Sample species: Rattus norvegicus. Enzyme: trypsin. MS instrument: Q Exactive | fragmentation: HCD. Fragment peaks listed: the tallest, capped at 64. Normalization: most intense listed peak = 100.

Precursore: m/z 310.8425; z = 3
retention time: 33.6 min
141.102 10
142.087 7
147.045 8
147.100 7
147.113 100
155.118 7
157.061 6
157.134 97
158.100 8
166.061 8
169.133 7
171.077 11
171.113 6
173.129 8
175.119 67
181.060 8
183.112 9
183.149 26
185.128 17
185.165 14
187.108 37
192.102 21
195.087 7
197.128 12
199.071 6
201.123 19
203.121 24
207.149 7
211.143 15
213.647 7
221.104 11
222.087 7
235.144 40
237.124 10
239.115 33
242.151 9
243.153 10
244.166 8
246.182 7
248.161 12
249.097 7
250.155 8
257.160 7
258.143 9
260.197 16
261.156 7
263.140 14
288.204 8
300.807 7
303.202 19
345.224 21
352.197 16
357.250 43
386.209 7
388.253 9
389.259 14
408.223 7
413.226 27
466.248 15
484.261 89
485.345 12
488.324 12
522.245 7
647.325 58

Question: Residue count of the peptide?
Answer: The peptide has 8 residues.

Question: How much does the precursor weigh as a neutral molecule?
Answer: 929.506 Da, from (m/z − 1.00728) × 3.

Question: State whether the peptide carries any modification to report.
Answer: No, none to report.

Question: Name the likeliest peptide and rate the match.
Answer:
* AIVYATHR (0.95)

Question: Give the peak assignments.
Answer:
157.134,a2
484.261,y4
175.119,y1
647.325,y5
413.226,y3
185.128,b2
466.248,y4-H2O